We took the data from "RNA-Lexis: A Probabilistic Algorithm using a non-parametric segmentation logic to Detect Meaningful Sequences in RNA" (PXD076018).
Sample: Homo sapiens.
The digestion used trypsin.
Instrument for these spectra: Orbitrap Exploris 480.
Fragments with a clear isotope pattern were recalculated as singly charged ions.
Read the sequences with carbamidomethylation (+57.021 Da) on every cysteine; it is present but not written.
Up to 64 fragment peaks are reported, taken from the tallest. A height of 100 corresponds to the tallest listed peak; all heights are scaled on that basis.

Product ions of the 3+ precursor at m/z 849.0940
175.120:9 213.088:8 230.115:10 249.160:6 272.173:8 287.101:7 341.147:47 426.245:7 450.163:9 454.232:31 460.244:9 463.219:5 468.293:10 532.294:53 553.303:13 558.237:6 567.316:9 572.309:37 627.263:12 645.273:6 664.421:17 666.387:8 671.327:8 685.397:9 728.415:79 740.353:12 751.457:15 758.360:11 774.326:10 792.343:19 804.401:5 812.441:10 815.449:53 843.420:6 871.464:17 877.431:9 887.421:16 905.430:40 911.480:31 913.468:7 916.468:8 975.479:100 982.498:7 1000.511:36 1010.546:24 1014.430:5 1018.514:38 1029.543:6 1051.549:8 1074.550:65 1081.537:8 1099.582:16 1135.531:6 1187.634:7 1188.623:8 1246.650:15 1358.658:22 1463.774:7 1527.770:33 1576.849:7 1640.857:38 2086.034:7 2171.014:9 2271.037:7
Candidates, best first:
* FSLDEEAILPDQIVCSPVPM[Oxidation]LR (99%)
Modifications: oxidation on M20; Elemental formula: C112H181N27O36S2; Monoisotopic mass: 2544.2604 Da; Mass error: -0.1 ppm; Bonds covered: 11 of 21; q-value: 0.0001; Protein match: 5'-3' exoribonuclease 2 (XRN2, Q9H0D6); Location: 722-743; Protein's organism: Homo sapiens; Neutral mass: 2544.260 Da; Stretches of unproven order: F1-D4, E5-A7, P10-Q12, P17-V18, P19-L21
Fragment matches:
mz,ion
175.120,y1
213.088,int. PD
341.147,int. PDQ
454.232,int. LPDQ
463.219,b4
468.293,y4-CH4SO
532.294,y4
553.303,int. PDQIV
664.421,y6-CH4SO
728.415,y6
792.343,b7
815.449,y7
843.420,p-NH3+++
877.431,a8
887.421,b8-H2O
905.430,b8
911.480,y8-CH4SO
975.479,y8
1000.511,b9-H2O
1010.546,y9-CH4SO
1018.514,b9
1074.550,y9
1187.634,y10
1358.658,b12
1463.774,y13-CH4SO
1527.770,y13
1576.849,y14-CH4SO
1640.857,y14